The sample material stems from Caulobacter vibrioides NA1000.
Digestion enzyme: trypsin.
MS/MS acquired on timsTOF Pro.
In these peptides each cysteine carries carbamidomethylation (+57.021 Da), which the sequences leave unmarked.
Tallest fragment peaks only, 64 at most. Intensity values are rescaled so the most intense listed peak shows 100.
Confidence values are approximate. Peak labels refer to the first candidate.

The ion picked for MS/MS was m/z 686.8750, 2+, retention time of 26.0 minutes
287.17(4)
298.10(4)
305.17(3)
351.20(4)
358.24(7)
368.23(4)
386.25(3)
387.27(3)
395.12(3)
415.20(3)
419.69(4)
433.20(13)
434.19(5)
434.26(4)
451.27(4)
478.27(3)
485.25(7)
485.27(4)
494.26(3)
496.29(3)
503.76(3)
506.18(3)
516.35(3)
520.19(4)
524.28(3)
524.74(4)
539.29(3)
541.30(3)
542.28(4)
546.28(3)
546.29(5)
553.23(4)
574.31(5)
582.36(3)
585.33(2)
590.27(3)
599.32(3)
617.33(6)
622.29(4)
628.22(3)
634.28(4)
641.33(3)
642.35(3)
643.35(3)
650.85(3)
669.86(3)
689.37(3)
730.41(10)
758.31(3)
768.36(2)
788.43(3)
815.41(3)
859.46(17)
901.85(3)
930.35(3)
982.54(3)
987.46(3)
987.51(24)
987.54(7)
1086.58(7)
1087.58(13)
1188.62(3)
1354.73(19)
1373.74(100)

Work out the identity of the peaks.
433.20 is y3, 546.29 is y4, 617.33 is y5, 730.41 is y6, 859.46 is y7, 987.51 is y8, 494.26 is y8 2+, 1086.58 is y9, 287.17 is b3, 643.35 is b6, 415.20 is y3-H2O, 599.32 is y5-H2O, 485.25 is y8-H2O 2+, 368.23 is b4-H2O, 496.29 is b5-H2O

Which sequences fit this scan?
GKTVQELALEER, probability 99%